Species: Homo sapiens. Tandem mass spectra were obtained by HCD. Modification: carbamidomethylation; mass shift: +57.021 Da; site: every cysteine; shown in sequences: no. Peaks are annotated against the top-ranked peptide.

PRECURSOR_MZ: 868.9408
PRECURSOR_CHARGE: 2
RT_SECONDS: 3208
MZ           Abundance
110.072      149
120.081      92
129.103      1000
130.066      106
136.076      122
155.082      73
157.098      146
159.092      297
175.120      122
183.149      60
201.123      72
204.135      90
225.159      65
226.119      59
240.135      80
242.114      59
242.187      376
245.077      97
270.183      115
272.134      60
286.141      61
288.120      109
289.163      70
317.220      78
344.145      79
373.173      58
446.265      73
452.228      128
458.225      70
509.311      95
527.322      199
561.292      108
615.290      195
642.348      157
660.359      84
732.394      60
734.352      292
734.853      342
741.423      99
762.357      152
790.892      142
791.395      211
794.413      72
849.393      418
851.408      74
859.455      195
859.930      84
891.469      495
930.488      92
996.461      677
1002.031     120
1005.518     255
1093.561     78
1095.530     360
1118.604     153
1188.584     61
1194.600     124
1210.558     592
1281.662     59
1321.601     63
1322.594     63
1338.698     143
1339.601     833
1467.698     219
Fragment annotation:
175.120 y1+ +R
289.163 y2+ +N
452.228 y3+ +Y
615.290 y4+ +Y
762.357 y5+ +F
849.393 y6+ +S
996.461 y7+ +F
1095.530 y8+ +V
1210.558 y9+ +D
1339.601 y10+ +E
1467.698 y11+ +K
734.352 y11++
790.892 y12++ +L
157.098 b2+ +GV
270.183 b3+ +L
527.322 b5+ +KE
642.348 b6+ +D
741.423 b7+ +V
272.134 y2-NH3+
1321.601 y10-H2O+
509.311 b5-H2O+
129.103 a2+
242.187 a3+
859.930 p-H2O++
245.077 internal-ED
344.145 internal-EDV
373.173 internal-KED
120.081 F immonium
136.076 Y immonium
734.853 y11++ iso1
791.395 y12++ iso1
1322.594 y10-H2O+ iso1
Peptide candidates:
- GVLKEDVFSFYYNR: secure, 99%
Mods: none | Monoisotopic mass: 1735.8570 Da | Share of listed intensity explained: 68% | Taxon: Homo sapiens | Measured neutral mass: 1735.867 Da | Order not shown by the fragments: G1-V2